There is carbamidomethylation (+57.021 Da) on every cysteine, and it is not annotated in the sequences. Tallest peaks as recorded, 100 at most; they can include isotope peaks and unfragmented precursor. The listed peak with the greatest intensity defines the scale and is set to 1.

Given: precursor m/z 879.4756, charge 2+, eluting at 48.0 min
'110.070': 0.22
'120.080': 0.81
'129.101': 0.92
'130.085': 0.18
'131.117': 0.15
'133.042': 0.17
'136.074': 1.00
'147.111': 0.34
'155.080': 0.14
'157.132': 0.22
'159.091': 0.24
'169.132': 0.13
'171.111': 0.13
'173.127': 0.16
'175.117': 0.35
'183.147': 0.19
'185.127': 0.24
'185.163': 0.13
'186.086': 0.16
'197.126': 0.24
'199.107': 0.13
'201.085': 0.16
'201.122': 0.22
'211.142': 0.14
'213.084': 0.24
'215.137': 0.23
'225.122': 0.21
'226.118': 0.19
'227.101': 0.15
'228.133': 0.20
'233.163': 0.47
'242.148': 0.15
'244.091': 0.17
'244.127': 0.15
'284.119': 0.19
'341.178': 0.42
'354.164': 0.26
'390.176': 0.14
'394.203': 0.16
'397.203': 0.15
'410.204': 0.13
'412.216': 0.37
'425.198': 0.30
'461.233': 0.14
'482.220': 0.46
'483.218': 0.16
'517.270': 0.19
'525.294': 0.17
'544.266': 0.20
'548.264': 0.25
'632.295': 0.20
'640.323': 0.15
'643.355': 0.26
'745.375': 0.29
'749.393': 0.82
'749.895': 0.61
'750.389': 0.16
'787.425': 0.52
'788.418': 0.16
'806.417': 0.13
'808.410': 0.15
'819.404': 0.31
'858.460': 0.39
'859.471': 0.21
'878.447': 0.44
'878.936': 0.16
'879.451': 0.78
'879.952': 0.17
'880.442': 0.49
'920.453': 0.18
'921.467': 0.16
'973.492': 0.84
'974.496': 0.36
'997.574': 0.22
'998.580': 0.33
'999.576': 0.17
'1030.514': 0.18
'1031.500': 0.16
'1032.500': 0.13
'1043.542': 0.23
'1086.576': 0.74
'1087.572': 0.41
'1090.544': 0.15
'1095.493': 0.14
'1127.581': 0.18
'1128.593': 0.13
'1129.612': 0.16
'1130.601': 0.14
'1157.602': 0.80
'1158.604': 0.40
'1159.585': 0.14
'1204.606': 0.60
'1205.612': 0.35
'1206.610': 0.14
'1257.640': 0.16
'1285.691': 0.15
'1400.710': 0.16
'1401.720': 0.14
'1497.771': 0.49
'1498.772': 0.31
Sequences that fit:
#1 FLPDKAIDLIDEAAAR (0.99)
Mods: none; Chemical formula: C79H128N20O25; Calculated mass: 1756.9359 Da; Error: +0.4 ppm; Matched intensity: 37%; Bond coverage: 11 of 15
Interpreted peaks: y9+ = 973.492; y14++ = 749.393; immonium F = 120.080; y11+ = 1157.602; y10+ = 1086.576; y14++ isotope = 749.895; y14+ = 1497.771; a2+ = 233.163; internal PDK = 341.178; y10+ isotope = 1087.572; y11+ isotope = 1158.604; y8+ = 858.460; internal PDKA = 412.216; y9+ isotope = 974.496; y1+ = 175.117; y14+ isotope = 1498.772; y7+ = 745.375; y12++ = 643.355; y8+ isotope = 859.471; y6+ = 632.295; y5+ = 517.270; y13+ = 1400.710; internal PDKAID = 640.323; y12+ = 1285.691; y13+ isotope = 1401.720

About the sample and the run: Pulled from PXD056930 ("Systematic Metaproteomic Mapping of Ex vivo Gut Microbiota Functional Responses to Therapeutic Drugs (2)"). Sample details: organism: human gut metagenome; material: feces (ex vivo cultured gut microbiota). Peptides were produced with trypsin as the protease. Recorded with HCD fragmentation (instrument: Orbitrap Exploris 480).